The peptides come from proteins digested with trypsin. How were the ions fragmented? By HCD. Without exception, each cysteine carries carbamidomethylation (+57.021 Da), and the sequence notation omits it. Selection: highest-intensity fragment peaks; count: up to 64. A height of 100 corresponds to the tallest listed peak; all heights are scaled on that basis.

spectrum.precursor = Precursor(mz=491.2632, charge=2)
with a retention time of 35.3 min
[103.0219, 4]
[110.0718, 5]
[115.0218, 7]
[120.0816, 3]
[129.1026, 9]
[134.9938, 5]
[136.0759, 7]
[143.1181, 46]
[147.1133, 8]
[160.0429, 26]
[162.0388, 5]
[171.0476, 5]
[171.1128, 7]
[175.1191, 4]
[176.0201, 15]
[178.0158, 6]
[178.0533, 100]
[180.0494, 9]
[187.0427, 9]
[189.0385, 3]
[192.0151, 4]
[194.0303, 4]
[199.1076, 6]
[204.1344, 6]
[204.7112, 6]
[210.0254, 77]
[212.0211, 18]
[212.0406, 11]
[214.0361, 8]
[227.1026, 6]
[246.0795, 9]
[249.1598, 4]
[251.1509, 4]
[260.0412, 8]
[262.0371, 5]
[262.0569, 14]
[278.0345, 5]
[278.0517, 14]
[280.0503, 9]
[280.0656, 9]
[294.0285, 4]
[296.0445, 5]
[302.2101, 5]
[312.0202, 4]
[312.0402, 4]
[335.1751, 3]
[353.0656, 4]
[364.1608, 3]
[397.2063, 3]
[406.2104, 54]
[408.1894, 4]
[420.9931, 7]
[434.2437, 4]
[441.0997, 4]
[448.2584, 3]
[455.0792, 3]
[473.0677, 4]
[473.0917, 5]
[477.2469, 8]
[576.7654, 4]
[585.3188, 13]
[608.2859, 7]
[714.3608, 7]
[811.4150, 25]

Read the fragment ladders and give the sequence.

The precursor appears at m/z 491.2632 with charge 2+; its neutral mass is 980.512 Da.

y ions in order from the C-terminus, measured from water plus a proton (19.018):
y1 147.1133: +128.0955 = K
y2 204.1344: +57.0211 = G
y3 335.1751: +131.0407 = M
y4 448.2584: +113.0833 = L/I
y5 585.3188: +137.0604 = H
y6 714.3608: +129.0420 = E
y7 811.4150: +97.0542 = P
Delta (MH+ - last y): 170.10 = a gap that may be A + V, or G + L/I (this step gives no order)

Beginning at a proton (1.007), read the b ions from the N-terminus:
b2 171.1128: +170.1055 = a gap that may be A + V, or G + L/I (this step gives no order)
b4 397.2063: +226.0935 = a gap that may be E + P (this step gives no order)

Combined: [170.1055]PEHLMGK. These steps give only the mass of each gap. L stands for leucine or isoleucine, which have the same mass.

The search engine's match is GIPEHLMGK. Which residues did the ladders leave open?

- GI: calculated 170.106, observed 170.1055
Its calculated mass is 980.511 Da, and the precursor gives 980.512.

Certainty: 0.99
Labelled peaks:
406.2104: y7++
143.1181: a2+
811.4150: y7+
585.3188: y5+
129.1026: y1-H2O+
477.2469: int. IPEH
147.1133: y1+
608.2859: int. PEHLM
171.1128: b2+
714.3608: y6+
204.1344: y2+
110.0718: immonium H
448.2584: y4+
397.2063: b4+
364.1608: int. PEH
335.1751: y3+